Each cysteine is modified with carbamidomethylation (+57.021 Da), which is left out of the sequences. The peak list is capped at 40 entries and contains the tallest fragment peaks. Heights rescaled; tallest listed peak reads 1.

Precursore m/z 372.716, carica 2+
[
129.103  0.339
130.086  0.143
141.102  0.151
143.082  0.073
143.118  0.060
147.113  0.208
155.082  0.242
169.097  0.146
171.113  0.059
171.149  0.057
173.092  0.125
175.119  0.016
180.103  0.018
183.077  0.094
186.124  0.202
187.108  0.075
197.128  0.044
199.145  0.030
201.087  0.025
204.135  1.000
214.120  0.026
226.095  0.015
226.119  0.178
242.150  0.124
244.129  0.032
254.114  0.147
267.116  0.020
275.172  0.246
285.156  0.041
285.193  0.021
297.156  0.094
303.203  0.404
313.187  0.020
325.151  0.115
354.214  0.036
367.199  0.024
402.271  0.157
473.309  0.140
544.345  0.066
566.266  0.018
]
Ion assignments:
129.103 → y1-H2O
130.086 → y1-NH3
143.082 → int. AA
143.118 → int. AV-CO
147.113 → y1
171.113 → int. AV
171.149 → int. VV-CO
173.092 → a2
183.077 → b2-H2O
186.124 → y2-H2O
187.108 → y2-NH3
199.145 → int. VV
201.087 → b2
204.135 → y2
214.120 → int. AAA
242.150 → int. AAV
244.129 → a3
254.114 → b3-H2O
285.193 → y3-H2O
303.203 → y3
313.187 → int. AAAV
325.151 → b4-H2O
402.271 → y4
473.309 → y5
544.345 → y6
Interpretation: EAAAVVGK
Assignment confidence: 0.99
Could also be: none close
Molecular formula: C32H57N9O11; Explained intensity: 74%; Bonds covered: 6 of 7; Protein match: Large ribosomal subunit protein uL18 (rplR, B4F1K0); Position in protein: 69-76

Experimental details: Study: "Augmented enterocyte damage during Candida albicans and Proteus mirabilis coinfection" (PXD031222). Species in the dataset: Candida albicans and Proteus mirabilis HI4320. Pellets were bead-beaten in SDS lysis buffer; supernatants were concentrated on C4 SPE. Proteins were reduced, alkylated, acetone-precipitated and digested with trypsin/LysC. Nano-LC on a 50 cm C18 column, positive ESI, Q Exactive HF data-dependent Top15 HCD, label-free. Recorded for this sample: strain: HI4320; medium: KBM cell culture medium; treatment: none (unconditioned medium); time: 5 h. Peptides were produced with trypsin as the protease. Instrument for these spectra: Q Exactive HF.